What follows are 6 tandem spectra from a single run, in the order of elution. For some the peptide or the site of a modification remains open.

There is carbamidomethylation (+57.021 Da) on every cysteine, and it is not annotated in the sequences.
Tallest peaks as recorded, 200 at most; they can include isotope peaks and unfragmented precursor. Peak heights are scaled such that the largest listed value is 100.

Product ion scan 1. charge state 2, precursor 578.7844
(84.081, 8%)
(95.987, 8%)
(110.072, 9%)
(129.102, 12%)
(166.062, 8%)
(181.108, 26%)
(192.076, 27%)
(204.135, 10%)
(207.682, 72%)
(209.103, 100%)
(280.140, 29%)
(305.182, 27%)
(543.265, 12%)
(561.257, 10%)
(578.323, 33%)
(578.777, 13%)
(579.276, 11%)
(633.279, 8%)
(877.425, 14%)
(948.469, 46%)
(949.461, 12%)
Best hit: AHAASEDGITGK, 90%
Ion assignments: 204.14 y(2), 305.18 y(3), 877.43 y(9), 948.47 y(10), 543.27 y(11)^2, 209.10 b(2), 280.14 b(3), 129.10 y(1)-H2O, 181.11 a(2), 84.08 imm(K-NH3), 110.07 imm(H)

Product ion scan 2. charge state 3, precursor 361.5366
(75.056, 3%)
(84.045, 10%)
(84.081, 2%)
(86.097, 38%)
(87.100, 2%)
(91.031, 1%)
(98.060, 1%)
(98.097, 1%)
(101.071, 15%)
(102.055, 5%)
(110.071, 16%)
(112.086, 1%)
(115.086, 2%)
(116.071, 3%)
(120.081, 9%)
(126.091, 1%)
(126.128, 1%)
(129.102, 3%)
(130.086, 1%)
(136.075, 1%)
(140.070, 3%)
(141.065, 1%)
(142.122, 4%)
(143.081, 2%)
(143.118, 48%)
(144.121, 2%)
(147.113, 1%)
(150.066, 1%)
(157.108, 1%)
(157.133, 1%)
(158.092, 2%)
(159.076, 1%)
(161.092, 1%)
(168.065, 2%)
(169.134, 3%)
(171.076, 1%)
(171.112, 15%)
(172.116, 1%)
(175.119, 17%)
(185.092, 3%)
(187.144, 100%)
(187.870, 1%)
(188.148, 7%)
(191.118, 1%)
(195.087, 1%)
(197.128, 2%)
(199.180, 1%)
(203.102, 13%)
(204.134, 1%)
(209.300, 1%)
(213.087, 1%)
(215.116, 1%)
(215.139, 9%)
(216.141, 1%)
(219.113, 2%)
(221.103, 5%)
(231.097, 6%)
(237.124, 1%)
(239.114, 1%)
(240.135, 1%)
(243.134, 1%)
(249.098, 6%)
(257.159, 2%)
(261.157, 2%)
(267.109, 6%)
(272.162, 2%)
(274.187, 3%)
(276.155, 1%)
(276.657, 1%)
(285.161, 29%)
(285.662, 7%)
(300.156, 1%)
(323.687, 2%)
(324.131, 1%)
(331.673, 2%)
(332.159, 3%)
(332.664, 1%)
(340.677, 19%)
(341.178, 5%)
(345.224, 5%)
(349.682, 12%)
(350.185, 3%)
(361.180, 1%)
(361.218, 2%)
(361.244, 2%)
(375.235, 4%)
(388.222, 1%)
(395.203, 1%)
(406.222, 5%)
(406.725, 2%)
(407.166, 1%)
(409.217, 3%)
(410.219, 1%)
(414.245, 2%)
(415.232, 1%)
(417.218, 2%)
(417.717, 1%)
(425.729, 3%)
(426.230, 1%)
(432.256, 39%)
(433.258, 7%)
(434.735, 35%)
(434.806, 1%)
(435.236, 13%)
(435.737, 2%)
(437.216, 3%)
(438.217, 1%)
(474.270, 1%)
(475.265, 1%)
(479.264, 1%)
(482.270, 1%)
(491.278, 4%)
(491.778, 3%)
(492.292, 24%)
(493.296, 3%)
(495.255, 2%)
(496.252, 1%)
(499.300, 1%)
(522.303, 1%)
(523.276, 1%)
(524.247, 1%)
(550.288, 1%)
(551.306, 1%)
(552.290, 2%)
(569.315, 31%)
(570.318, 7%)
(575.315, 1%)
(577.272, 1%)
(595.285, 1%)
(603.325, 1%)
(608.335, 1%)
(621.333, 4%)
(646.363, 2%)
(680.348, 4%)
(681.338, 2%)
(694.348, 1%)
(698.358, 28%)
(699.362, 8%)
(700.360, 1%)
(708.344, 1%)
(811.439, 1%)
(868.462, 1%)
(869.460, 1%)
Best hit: TLGIEHGTVR, 99%
Ion assignments: 175.12 y(1), 274.19 y(2), 375.24 y(3), 432.26 y(4), 569.32 y(5), 285.16 y(5)^2, 698.36 y(6), 349.68 y(6)^2, 811.44 y(7), 406.22 y(7)^2, 868.46 y(8), 434.74 y(8)^2, 491.28 y(9)^2, 215.14 b(2), 272.16 b(3), 157.11 y(1)-H2O, 158.09 y(1)-NH3, 257.16 y(2)-NH3, 414.25 y(4)-H2O, 415.23 y(4)-NH3, 551.31 y(5)-H2O, 552.29 y(5)-NH3, 276.16 y(5)-H2O^2, 680.35 y(6)-H2O, 340.68 y(6)-H2O^2, 425.73 y(8)-H2O^2, 482.27 y(9)-H2O^2, 197.13 b(2)-H2O, 187.14 a(2), 141.07 int GT-H2O, 143.12 int LG-CO, 159.08 int GT, 171.11 int LG, 195.09 int HG, 239.11 int EH-CO, 243.13 int IE, 249.10 int EH-H2O, 267.11 int EH, 300.16 int GIE, 324.13 int EHG, 395.20 int HGTV, 437.22 int GIEH, 84.05 imm(E-H2O), 86.10 imm(L/I), 102.06 imm(E), 110.07 imm(H), 112.09 imm(R-NH3), 87.10 imm(L/I)+i, 144.12 int LG-CO+i, 172.12 int LG+i, 188.15 a(2)+i, 216.14 b(2)+i, 285.66 y(5)^2+i, 341.18 y(6)-H2O^2+i, 350.19 y(6)^2+i, 406.73 y(7)^2+i, 426.23 y(8)-H2O^2+i, 433.26 y(4)+i, 435.24 y(8)^2+i, 435.74 y(8)^2+2i, 438.22 int GIEH+i, 491.78 y(9)^2+i, 570.32 y(5)+i, 699.36 y(6)+i, 700.36 y(6)+2i, 869.46 y(8)+i

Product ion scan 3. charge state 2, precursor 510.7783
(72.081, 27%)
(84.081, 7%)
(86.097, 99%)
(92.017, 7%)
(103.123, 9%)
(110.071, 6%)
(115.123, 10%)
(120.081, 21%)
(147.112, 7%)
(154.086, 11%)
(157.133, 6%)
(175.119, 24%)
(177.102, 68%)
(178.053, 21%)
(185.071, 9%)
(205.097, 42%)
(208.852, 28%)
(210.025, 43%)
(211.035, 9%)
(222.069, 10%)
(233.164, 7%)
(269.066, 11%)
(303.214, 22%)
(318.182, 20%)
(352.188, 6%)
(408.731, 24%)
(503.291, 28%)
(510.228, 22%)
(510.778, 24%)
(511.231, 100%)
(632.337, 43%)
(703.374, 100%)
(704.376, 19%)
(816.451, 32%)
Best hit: GFLAEAEKR, 99%
Ion assignments: 175.12 y(1), 303.21 y(2), 503.29 y(4), 632.34 y(5), 703.37 y(6), 352.19 y(6)^2, 816.45 y(7), 408.73 y(7)^2, 205.10 b(2), 318.18 b(3), 177.10 a(2), 510.78 precursor^2, 84.08 imm(K-NH3), 86.10 imm(L/I), 120.08 imm(F), 704.38 y(6)+i

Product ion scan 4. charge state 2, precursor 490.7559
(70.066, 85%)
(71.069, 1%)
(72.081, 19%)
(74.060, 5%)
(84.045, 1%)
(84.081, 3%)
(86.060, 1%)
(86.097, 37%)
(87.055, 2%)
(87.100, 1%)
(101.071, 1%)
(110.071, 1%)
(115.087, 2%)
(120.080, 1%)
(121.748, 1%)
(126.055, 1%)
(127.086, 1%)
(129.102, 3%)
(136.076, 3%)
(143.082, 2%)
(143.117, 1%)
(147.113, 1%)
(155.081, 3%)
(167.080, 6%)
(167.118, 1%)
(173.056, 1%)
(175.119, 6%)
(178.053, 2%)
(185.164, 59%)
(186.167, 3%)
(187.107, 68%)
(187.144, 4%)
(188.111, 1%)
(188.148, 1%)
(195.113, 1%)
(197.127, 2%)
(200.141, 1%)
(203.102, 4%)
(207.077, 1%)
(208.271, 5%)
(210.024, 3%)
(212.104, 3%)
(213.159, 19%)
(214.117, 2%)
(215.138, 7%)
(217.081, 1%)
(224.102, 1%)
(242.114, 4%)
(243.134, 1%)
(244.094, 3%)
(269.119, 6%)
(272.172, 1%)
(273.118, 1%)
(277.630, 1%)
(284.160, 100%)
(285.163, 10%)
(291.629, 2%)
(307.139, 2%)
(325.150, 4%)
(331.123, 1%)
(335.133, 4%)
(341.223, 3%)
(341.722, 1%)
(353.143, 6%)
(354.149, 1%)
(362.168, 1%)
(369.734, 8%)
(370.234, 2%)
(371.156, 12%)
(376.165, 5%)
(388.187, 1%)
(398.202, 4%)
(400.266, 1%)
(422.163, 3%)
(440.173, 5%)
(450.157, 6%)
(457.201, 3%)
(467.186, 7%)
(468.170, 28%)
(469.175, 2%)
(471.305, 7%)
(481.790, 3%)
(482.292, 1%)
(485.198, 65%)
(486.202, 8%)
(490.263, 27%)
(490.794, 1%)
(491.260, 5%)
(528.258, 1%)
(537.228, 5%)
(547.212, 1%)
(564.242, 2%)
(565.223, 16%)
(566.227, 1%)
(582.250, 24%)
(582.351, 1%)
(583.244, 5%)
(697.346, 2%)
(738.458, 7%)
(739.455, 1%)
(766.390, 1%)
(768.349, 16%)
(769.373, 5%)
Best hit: LVPGSENPPA, 90%
Ion assignments: 187.11 y(2), 284.16 y(3), 398.20 y(4), 768.35 y(8), 213.16 b(2), 697.35 b(7), 185.16 a(2), 127.09 int PG-CO, 155.08 int PG, 167.12 int PP-CO, 195.11 int PP, 197.13 int VP, 212.10 int NP, 217.08 int SE, 224.10 int PGS-H2O, 242.11 int PGS, 244.09 int EN, 331.12 int SEN, 371.16 int PGSE, 485.20 int PGSEN, 582.25 int PGSENP, 70.07 imm(P), 72.08 imm(V), 84.05 imm(E-H2O), 86.10 imm(L/I), 87.06 imm(N), 71.07 imm(P)+i, 87.10 imm(L/I)+i, 186.17 a(2)+i, 188.11 y(2)+i, 285.16 y(3)+i, 486.20 int PGSEN+i

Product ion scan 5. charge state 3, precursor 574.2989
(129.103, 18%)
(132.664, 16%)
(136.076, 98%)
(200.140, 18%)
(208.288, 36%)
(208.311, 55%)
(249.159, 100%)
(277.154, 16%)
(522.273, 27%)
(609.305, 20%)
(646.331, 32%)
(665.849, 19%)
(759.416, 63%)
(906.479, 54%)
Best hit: LYNLSSHFLWVGER, 99%
Ion assignments: 646.33 y(5), 759.42 y(6), 906.48 y(7), 522.27 y(8)^2, 609.31 y(10)^2, 665.85 y(11)^2, 277.15 b(2), 249.16 a(2), 136.08 imm(Y)

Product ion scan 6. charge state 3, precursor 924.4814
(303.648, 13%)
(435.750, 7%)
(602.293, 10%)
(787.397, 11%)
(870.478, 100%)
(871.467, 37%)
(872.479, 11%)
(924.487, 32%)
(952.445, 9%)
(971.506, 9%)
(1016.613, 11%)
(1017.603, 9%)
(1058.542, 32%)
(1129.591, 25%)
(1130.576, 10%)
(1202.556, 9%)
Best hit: TRDEVSVTADQLLDVASTPGGATAAGLR, 60%
Ion assignments: 870.48 y(10), 435.75 y(10)^2, 971.51 y(11), 1058.54 y(12), 1129.59 y(13), 787.40 b(7), 1202.56 b(11)

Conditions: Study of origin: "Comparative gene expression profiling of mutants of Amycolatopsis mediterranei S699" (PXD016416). The sample originates from Amycolatopsis mediterranei S699. Sample conditions: material: cells. For digestion, trypsin was used. Acquisition instrument: Q Exactive.